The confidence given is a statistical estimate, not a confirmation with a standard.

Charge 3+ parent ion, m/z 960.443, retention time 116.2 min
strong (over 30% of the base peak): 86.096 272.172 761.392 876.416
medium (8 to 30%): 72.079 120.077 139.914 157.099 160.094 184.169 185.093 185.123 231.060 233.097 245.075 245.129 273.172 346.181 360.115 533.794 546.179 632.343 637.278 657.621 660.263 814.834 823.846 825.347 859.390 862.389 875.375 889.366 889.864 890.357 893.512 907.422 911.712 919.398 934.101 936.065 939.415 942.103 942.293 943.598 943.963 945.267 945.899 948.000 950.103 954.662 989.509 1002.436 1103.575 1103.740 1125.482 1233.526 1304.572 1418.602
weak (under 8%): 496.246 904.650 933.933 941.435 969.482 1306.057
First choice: TMLFNIHDMEWDDELLDEFNVPR
Reliability: 0.90
Modified residues: none
Formula: C128H187N31O41S2
Bond coverage: 9 of 22
Order taken from the database: T1-M2, F4-W11, D12-E14, F19-V21, P22-R23
Fragment annotation: 72.079 (imm(V)) | 86.096 (imm(L/I)) | 231.060 (DD internal) | 233.097 (b2) | 245.075 (DE internal) | 245.129 (ML internal) | 272.172 (y2) | 346.181 (b3) | 546.179 (EWDD internal) | 632.343 (y5) | 761.392 (y6) | 859.390 (y7-NH3) | 876.416 (y7) | 889.366 (b14^2+) | 889.864 (b14^2+ M+1) | 945.899 (b15^2+) | 989.509 (y8) | 1002.436 (b16^2+) | 1304.572 (b21^2+) | 1418.602 (b11)

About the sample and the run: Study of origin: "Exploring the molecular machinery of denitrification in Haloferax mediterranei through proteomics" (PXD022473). organism=Haloferax mediterranei ATCC 33500. Recorded for this sample: strain: R-4 (ATCC 33500); material: membrane fraction (detergent micelles); genotype: wild type; treatment: anaerobic with 50 mM nitrate (denitrifying); time: 6 days anaerobic incubation; medium: 20% salt water with 0.5% yeast extract; extract: Triton X-100 solubilised membrane proteins; method: reversed-phase peptide LC, positive ESI QTOF, Auto MS/MS. Protease used: trypsin. Fragment ions were generated by CID.